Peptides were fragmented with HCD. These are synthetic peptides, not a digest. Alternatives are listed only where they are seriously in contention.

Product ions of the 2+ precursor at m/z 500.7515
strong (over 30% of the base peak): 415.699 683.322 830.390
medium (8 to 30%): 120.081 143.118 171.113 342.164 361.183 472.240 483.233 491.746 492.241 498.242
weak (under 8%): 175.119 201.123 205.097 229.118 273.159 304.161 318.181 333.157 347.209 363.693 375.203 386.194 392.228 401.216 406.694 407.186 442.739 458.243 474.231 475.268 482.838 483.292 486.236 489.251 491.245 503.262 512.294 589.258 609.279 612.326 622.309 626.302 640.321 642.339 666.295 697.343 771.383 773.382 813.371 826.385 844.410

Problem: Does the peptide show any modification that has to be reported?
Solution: No, none.

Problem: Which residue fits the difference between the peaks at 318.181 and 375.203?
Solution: They sit 57.022 apart, and that matches glycine (G) (residue mass 57.021).

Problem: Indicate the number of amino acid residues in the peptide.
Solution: 9 residues long.

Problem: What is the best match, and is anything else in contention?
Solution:
- GLFGQHGER (99%)

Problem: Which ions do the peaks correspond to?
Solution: immonium F at 120.081, a2 at 143.118, b2 at 171.113, y1 at 175.119, int FG at 205.097, y2 at 304.161, b3 at 318.181, y6-H2O^2 at 333.157, y6^2 at 342.164, a4 at 347.209, y3 at 361.183, b4 at 375.203, y7-H2O^2 at 406.694, y7-NH3^2 at 407.186, y7^2 at 415.699, y8^2 at 472.240, a5 at 475.268, b5-NH3 at 486.236, p-H2O^2 at 491.746, p-NH3^2 at 492.241, y4 at 498.242, b5 at 503.262, y5-NH3 at 609.279, a6 at 612.326, b6-H2O at 622.309, y5 at 626.302, b6 at 640.321, y6-NH3 at 666.295, y6 at 683.322, b7 at 697.343, y7-NH3 at 813.371, b8 at 826.385, y7 at 830.390

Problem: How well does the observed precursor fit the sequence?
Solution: That is an error of -0.2 ppm, since the calculated m/z is 500.7516.

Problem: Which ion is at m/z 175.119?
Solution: m/z 175.119 is due to y1, that is, the last residue (R), charge 1+.